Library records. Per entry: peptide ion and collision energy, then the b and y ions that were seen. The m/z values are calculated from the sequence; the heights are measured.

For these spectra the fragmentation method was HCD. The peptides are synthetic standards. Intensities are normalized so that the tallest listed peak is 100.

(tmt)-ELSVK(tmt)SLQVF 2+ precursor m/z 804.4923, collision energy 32
166.086 2 y1
265.155 1 y2
359.213 15 b1
472.297 8 b2
508.331 11 b5^2+
551.847 14 b6^2+
559.329 7 b3
608.389 27 b7^2+
672.419 100 b8^2+
721.953 44 b9^2+
950.587 5 y6
1015.655 1 b5
1049.656 2 y7
1102.687 2 b6
1136.688 4 y8
1215.771 2 b7
1249.772 4 y9

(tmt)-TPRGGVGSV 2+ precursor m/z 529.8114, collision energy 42
118.086 57 y1
205.118 78 y2
262.140 18 y3
321.200 8 b4^2+
331.218 100 b1
349.711 16 b5^2+
399.245 10 b6^2+
427.756 24 b7^2+
471.272 57 b8^2+
475.251 6 y6
584.372 4 b3
631.352 4 y7
698.415 4 b5
728.405 94 y8
854.505 8 b7

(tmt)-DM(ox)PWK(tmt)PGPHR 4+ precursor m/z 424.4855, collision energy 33
175.119 22 y1
205.119 5 y3^2+
233.630 2 y4^2+
282.156 31 y5^2+
312.178 3 y2
345.197 39 b1
409.231 18 y3
460.785 59 y6^2+
466.252 27 y4
492.233 67 b2
553.825 8 y7^2+
563.305 100 y5
566.815 19 b5^2+
589.285 1 b3
602.351 6 y8^2+

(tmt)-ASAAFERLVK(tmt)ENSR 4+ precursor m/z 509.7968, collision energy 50
175.119 52 y1
262.151 13 y2
301.207 34 b1
376.194 24 y3
388.239 74 b2
410.921 2 y8^3+
431.751 7 y5^2+
459.276 100 b3
481.285 10 y6^2+
481.766 13 b7^2+
505.237 14 y4
530.314 87 b4
537.827 13 y7^2+
554.331 1 b11^3+
587.843 6 b9^2+
677.382 16 b5
806.425 12 b6
961.563 2 y6

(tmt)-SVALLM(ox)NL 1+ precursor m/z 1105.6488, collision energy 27
317.202 8 b1
393.180 5 y3
416.271 29 b2
487.308 49 b3
506.264 3 y4
600.392 87 b4
619.348 2 y5
690.385 4 y6
713.476 100 b5
789.454 3 y7
860.511 37 b6
974.554 23 b7

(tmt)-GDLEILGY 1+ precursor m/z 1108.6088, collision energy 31
287.192 2 b1
402.219 25 b2
515.303 12 b3
644.345 100 b4
757.429 61 b5
870.513 38 b6
927.535 14 b7

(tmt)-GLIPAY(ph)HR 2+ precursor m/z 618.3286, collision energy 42
175.119 98 y1
287.192 44 b1
312.178 12 y2
400.276 100 b2
475.236 1 y7^2+
513.360 88 b3
531.273 3 b7^2+
555.208 5 y3
610.413 4 b4
626.245 2 y4
681.450 26 b5
723.297 58 y5
836.381 11 y6
924.479 8 b6
949.466 3 y7

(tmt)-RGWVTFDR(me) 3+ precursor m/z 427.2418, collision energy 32
189.135 84 y1
193.639 10 b1^2+
222.150 12 b2^2+
226.119 2 y3^2+
276.642 5 y4^2+
304.162 15 y2
315.190 11 b3^2+
364.724 9 b4^2+
415.248 17 b5^2+
443.293 3 b2
451.230 46 y3
488.782 13 b6^2+
546.295 83 b7^2+
552.278 100 y4
629.372 3 b3
651.346 19 y5
728.440 2 b4
829.488 4 b5
837.425 6 y6
894.447 8 y7

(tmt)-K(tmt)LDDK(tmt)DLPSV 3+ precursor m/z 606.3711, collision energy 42
118.086 4 y1
205.118 24 y2
294.218 20 b1^2+
302.171 64 y3
350.760 8 b2^2+
408.273 68 b3^2+
415.255 4 y4
465.787 68 b4^2+
587.428 4 b1
644.416 4 b5^2+
701.929 100 b6^2+
758.471 12 b7^2+
815.539 12 b3
887.540 8 y6
930.566 16 b4
1002.567 4 y7
1230.678 4 y9

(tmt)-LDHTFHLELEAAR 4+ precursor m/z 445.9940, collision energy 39
159.100 3 y3^2+
175.119 95 y1
246.156 32 y2
298.174 32 b3^2+
317.193 100 y3
327.510 8 b6^3+
343.254 16 b1
348.698 40 b4^2+
365.205 2 b7^3+
422.232 9 b5^2+
446.236 70 y4
458.281 88 b2
469.756 5 y8^2+
490.761 39 b6^2+
547.303 5 b7^2+
559.320 44 y5
595.340 17 b3
611.825 6 b8^2+
688.362 22 y6
696.388 21 b4
801.446 10 y7
843.456 35 b5
938.505 2 y8
980.515 1 b6

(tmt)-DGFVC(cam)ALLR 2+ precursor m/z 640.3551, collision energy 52
175.119 64 y1
288.203 6 y2
345.197 24 b1
401.287 5 y3
402.219 38 b2
472.324 5 y4
549.287 100 b3
632.355 2 y5
648.355 40 b4
731.423 1 y6
808.386 22 b5
879.423 3 b6
935.513 7 y8

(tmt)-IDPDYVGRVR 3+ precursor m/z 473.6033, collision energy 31
175.119 10 y1
274.187 1 y2
293.693 3 y5^2+
343.254 5 b1
375.224 75 y6^2+
432.738 1 y7^2+
458.281 74 b2
481.264 100 y8^2+
487.310 6 y4
538.778 2 y9^2+
555.334 2 b3
573.311 5 b8^2+
586.378 3 y5
622.845 2 b9^2+
670.361 41 b4
749.442 2 y6
833.424 8 b5

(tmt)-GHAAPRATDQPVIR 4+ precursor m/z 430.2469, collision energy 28
175.119 17 y1
212.629 57 b2^2+
242.666 75 y4^2+
248.147 89 b3^2+
273.831 1 b6^3+
283.666 54 b4^2+
287.192 4 b1
288.203 34 y2
331.193 2 b8^3+
369.535 57 b9^3+
387.271 32 y3
410.243 2 b6^2+
412.221 42 b10^3+
424.251 51 b2
484.324 100 y4
495.288 6 b3
496.285 5 b8^2+
553.799 96 b9^2+
566.325 4 b4
576.828 61 y10^2+
612.346 16 y11^2+
617.828 60 b10^2+
647.865 12 y12^2+